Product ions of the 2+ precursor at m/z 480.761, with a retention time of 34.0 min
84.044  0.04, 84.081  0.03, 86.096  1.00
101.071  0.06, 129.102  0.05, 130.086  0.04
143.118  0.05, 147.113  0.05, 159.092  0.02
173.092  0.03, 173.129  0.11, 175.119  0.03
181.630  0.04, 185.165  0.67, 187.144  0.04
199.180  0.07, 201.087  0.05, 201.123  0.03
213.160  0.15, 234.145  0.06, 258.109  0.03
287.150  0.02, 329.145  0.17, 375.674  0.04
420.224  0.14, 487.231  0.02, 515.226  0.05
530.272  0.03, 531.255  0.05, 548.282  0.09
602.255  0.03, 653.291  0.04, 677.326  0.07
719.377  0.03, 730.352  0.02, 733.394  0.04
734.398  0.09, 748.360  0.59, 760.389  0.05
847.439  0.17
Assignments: 147.113: y1 +K; 234.145: y2 +S; 420.224: y3 +W; 548.282: y4 +Q; 677.326: y5 +E; 748.360: y6 +A; 847.439: y7 +V; 213.160: b2 +IV; 129.102: y1-H2O; 130.086: y1-NH3; 530.272: y4-H2O; 531.255: y4-NH3; 730.352: y6-H2O; 185.165: a2; 173.092: internal-AE-CO; 201.087: internal-AE; 258.109: internal-EQ; 329.145: internal-AEQ; 515.226: internal-AEQW; 84.044: immonium E-H2O; 84.081: immonium K-NH3; 86.096: immonium L/I; 101.071: immonium Q; 159.092: immonium W
Match: IVAEQWSK
How sure: 99%
Runners-up: none
PTMs: none | Molecular formula: C44H69N11O13 | Cleavages seen: 7 of 7

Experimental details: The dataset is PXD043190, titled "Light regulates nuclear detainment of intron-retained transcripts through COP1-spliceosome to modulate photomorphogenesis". Sample: Arabidopsis thaliana. The sample: genotype: DCS3 overexpression (HA tag); treatment: immunoprecipitation bait DCS3 (HA tag). Protease used: trypsin. Spectra from Orbitrap Fusion, fragmentation method HCD.